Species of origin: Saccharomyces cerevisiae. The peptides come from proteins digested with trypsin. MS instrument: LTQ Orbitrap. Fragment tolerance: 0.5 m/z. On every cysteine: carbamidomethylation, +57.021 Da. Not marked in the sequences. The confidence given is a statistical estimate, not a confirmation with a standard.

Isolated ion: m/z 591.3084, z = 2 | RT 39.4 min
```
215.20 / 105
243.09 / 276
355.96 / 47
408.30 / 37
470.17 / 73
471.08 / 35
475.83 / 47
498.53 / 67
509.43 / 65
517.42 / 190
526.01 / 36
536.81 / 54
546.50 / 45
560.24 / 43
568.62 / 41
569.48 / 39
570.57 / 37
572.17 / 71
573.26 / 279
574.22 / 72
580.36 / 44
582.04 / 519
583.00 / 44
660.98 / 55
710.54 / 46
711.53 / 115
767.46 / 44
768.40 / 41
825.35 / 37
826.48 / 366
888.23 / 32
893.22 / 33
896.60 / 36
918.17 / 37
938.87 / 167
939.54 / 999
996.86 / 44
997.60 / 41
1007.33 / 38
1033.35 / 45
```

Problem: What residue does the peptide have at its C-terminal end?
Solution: That is arginine (R).

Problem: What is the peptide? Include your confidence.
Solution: {"IEIDDSTNLR(+6)": "confident, 99%"}

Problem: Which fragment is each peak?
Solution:
408.30: y3
509.43: y4
711.53: y6
826.48: y7
939.54: y8
243.09: b2
215.20: a2
582.04: prec-H2O++

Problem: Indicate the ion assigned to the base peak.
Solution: It is y8 at m/z 939.54: the last 8 residues (IDDSTNLR), charge 1+.

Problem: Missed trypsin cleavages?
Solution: There are none.